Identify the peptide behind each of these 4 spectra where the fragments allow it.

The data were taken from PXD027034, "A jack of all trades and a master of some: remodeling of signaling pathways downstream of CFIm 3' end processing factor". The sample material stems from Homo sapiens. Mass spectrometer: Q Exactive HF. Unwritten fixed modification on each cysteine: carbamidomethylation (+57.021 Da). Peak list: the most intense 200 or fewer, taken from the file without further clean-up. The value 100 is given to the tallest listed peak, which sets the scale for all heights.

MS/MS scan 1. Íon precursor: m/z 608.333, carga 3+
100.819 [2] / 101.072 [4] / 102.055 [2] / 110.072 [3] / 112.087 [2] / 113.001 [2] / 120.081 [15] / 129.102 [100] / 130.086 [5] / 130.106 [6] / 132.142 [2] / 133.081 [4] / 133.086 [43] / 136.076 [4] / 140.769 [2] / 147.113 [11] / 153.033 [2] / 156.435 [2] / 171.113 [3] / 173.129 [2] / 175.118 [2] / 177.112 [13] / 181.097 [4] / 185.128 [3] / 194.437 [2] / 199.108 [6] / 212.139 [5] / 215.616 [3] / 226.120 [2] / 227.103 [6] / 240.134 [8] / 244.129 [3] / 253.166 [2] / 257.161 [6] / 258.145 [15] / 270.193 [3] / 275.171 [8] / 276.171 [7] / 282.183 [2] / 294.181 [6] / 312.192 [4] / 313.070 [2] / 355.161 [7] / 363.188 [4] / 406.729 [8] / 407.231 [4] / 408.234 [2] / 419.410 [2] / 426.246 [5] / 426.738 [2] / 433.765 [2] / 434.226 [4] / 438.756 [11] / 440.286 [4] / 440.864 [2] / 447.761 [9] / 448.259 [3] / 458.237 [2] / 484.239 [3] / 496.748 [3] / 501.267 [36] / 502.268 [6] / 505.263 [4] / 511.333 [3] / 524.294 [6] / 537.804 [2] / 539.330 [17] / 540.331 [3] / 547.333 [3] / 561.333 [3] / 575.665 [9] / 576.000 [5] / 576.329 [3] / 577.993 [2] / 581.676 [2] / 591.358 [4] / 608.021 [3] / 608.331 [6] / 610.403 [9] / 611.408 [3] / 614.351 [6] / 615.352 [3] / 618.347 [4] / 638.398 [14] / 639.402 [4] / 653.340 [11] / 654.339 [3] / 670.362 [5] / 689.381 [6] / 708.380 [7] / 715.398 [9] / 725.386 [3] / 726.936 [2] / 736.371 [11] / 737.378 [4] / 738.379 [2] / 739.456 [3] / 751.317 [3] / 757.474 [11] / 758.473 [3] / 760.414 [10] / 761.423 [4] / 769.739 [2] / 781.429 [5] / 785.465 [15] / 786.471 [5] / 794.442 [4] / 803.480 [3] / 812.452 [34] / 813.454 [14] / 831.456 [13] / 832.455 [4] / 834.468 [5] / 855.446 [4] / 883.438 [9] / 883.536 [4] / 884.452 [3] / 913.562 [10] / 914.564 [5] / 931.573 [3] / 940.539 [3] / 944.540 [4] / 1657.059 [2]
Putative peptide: LRSS[Phospho]LVFKPTLPEQK (tentative); LRS[Phospho]SLVFKPTLPEQK (tentative)
Organism: Homo sapiens
Fragment ions, taking the likeliest candidate: {"101.072": "Imm-Q", "102.055": "Imm-E", "112.087": "Imm-R-NH3", "120.081": "Imm-F", "129.102": "y1-H2O", "130.086": "y1-NH3", "130.106": "y1-H2O M+1", "147.113": "y1", "253.166": "b2-NH3", "257.161": "y2-H2O", "258.145": "y2-NH3", "270.193": "b2", "275.171": "y2", "294.181": "internal-PTL-H2O", "312.192": "internal-PTL", "355.161": "internal-PEQ", "406.729": "y7^2+", "407.231": "y7^2+ M+1", "426.246": "b4-H3PO4", "440.286": "internal-KPTL", "484.239": "y4-NH3", "501.267": "y4", "502.268": "y4 M+1", "539.330": "b5-H3PO4", "540.331": "b5-H3PO4 M+1", "608.331": "prec^3+", "614.351": "y5", "615.352": "y5 M+1", "638.398": "b6-H3PO4", "639.402": "b6-H3PO4 M+1", "708.380": "a6", "715.398": "y6", "736.371": "b6", "737.378": "b6 M+1", "738.379": "b6 M+2", "785.465": "b7-H3PO4", "786.471": "b7-H3PO4 M+1", "794.442": "y7-H2O", "812.452": "y7", "813.454": "y7 M+1", "855.446": "y14^2+", "883.438": "b7", "884.452": "b7 M+1", "913.562": "b8-H3PO4", "914.564": "b8-H3PO4 M+1", "940.539": "y8"}

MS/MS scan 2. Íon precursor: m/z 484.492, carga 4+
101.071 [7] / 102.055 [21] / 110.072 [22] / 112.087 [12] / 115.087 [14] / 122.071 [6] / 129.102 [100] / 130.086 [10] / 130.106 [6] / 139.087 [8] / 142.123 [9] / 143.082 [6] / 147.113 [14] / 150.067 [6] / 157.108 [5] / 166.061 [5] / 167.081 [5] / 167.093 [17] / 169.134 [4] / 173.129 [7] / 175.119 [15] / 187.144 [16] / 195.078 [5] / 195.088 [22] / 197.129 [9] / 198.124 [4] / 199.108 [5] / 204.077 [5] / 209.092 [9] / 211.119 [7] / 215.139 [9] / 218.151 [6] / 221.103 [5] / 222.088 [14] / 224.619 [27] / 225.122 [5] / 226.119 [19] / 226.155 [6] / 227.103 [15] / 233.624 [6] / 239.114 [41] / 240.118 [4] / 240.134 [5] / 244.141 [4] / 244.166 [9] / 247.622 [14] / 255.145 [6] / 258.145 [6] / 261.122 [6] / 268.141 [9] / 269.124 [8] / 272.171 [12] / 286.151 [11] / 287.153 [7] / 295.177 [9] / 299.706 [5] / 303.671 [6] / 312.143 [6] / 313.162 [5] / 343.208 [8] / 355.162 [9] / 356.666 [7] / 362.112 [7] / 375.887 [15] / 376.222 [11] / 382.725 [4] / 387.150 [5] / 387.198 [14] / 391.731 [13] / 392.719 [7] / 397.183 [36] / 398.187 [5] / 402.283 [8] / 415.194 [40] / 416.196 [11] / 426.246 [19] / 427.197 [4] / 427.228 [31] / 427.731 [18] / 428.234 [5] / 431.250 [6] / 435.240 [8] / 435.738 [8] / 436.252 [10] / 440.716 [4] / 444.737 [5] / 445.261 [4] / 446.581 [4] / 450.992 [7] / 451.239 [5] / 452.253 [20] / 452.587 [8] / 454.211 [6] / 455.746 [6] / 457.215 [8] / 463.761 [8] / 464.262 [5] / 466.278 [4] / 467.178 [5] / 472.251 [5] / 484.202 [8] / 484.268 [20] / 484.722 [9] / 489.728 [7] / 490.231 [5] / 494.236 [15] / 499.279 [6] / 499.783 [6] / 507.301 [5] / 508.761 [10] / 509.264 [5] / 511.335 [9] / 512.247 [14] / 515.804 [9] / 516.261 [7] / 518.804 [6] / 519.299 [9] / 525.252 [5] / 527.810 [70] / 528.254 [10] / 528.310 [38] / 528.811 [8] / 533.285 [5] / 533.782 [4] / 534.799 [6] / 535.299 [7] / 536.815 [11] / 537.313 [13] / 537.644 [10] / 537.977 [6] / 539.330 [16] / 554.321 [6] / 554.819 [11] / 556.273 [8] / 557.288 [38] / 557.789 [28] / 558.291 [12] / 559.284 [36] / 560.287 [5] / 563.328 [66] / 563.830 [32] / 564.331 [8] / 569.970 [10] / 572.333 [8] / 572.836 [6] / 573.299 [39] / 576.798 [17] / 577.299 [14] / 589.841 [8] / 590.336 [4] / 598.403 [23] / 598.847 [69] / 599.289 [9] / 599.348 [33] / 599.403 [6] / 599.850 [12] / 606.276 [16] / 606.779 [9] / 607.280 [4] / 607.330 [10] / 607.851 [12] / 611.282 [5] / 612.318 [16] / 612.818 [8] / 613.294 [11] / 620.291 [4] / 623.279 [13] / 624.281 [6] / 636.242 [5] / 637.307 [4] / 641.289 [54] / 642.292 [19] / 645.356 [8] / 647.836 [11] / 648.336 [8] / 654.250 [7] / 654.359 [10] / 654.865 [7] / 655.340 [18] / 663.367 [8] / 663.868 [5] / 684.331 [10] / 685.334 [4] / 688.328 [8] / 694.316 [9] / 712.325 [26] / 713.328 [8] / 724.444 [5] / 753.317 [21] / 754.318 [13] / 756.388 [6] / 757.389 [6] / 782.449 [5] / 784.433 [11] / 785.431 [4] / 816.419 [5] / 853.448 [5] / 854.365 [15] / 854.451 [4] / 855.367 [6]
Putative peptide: EREPEAASSRGS[Phospho]PVRVK (fair); EREPEAASS[Phospho]RGSPVRVK (speculative); EREPEAAS[Phospho]SRGSPVRVK (speculative)
Organism: Homo sapiens
Fragment ions, taking the likeliest candidate: {"102.055": "a1", "112.087": "Imm-R-NH3", "129.102": "y1-H2O", "130.086": "y1-NH3", "130.106": "y1-H2O M+1", "147.113": "y1", "247.622": "b4-H2O^2+", "268.141": "b2-H2O", "269.124": "b2-NH3", "286.151": "b2", "299.706": "y5^2+", "312.143": "b5-H2O^2+", "356.666": "b6^2+", "387.198": "a3", "397.183": "b3-H2O", "398.187": "b3-H2O M+1", "402.283": "y3", "415.194": "b3", "416.196": "b3 M+1", "494.236": "b4-H2O", "512.247": "b4", "527.810": "y10-H3PO4^2+", "528.310": "y10-H3PO4^2+ M+1", "528.811": "y10-H3PO4^2+ M+2", "533.285": "y9^2+", "533.782": "y9^2+ M+1", "563.328": "y11-H3PO4^2+", "563.830": "y11-H3PO4^2+ M+1", "564.331": "y11-H3PO4^2+ M+2", "576.798": "y10^2+", "577.299": "y10^2+ M+1", "598.403": "y5", "598.847": "y12-H3PO4^2+", "599.348": "y12-H3PO4^2+ M+1", "599.850": "y12-H3PO4^2+ M+2", "612.318": "y11^2+", "612.818": "y11^2+ M+1", "613.294": "a5", "620.291": "b12-H3PO4^2+", "623.279": "b5-H2O", "624.281": "b5-H2O M+1", "641.289": "b5", "642.292": "b5 M+1", "647.836": "y12^2+", "648.336": "y12^2+ M+1", "663.367": "y13-H3PO4^2+", "663.868": "y13-H3PO4^2+ M+1", "684.331": "a6", "685.334": "a6 M+1", "694.316": "b6-H2O", "712.325": "b6", "713.328": "b6 M+1", "724.444": "y7-H3PO4"}

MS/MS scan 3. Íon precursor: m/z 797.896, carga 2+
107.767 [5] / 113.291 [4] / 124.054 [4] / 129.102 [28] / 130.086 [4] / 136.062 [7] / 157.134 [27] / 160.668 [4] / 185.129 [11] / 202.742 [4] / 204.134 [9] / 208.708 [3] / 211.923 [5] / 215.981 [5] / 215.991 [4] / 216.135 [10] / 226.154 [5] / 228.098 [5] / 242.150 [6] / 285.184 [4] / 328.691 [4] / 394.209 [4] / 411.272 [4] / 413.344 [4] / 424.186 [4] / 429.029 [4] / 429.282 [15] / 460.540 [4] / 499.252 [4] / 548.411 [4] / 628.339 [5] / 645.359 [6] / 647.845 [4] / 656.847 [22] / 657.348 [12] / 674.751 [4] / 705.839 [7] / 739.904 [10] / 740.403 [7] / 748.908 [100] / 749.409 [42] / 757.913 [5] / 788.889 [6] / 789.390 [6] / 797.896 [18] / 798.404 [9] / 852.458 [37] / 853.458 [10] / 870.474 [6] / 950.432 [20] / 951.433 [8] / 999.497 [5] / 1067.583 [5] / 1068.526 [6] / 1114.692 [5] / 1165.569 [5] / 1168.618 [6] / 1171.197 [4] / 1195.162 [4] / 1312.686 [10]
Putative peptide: AIGSTSKPQES[Phospho]PKGK (firm)
Matched intensity: 79%; Bond coverage: 8 of 14; Organism: Homo sapiens; Order taken from the database: A1-I2, S4-T5, S6-K7, P8-Q9, P12-K13, G14-K15
Fragment ions: {"129.102": "y1-H2O", "130.086": "y1-NH3", "157.134": "a2", "185.129": "b2", "204.134": "y2", "216.135": "internal-SK", "226.154": "internal-KP", "242.150": "b3", "411.272": "y4-H2O", "429.282": "y4", "499.252": "b6-H2O", "628.339": "b7-NH3", "645.359": "b7", "656.847": "y13-H3PO4^2+", "657.348": "y13-H3PO4^2+ M+1", "705.839": "y13^2+", "748.908": "prec-H3PO4^2+", "749.409": "prec-H3PO4^2+ M+1", "788.889": "prec-H2O^2+", "789.390": "prec-H2O^2+ M+1", "797.896": "prec^2+", "798.404": "prec^2+ M+1", "852.458": "b9-H2O", "853.458": "b9-H2O M+1", "870.474": "b9", "950.432": "y8", "951.433": "y8 M+1", "999.497": "b10", "1067.583": "y10-H3PO4", "1068.526": "b11-H3PO4", "1165.569": "y10", "1168.618": "y11-H3PO4", "1312.686": "y13-H3PO4"}

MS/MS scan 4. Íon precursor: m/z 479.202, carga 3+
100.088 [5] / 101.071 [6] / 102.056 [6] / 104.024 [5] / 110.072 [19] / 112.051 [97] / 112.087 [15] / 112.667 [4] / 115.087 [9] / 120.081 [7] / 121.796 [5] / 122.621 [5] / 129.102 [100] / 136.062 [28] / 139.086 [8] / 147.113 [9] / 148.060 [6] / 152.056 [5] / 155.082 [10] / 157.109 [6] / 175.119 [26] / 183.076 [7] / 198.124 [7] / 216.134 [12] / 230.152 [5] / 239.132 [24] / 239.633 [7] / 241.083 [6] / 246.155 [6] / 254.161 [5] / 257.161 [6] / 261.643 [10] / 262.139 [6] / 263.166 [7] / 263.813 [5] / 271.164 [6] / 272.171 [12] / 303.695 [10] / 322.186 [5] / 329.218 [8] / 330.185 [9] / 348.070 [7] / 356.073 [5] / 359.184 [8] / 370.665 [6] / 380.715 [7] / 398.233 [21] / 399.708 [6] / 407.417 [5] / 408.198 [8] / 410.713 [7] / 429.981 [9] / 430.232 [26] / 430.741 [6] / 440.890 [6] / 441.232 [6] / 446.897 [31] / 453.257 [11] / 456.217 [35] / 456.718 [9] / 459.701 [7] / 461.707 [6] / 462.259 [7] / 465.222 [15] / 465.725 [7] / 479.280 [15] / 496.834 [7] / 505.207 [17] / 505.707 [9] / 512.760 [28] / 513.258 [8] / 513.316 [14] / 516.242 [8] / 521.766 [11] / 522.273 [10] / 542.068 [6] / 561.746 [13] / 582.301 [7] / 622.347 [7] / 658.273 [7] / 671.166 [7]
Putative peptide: unassigned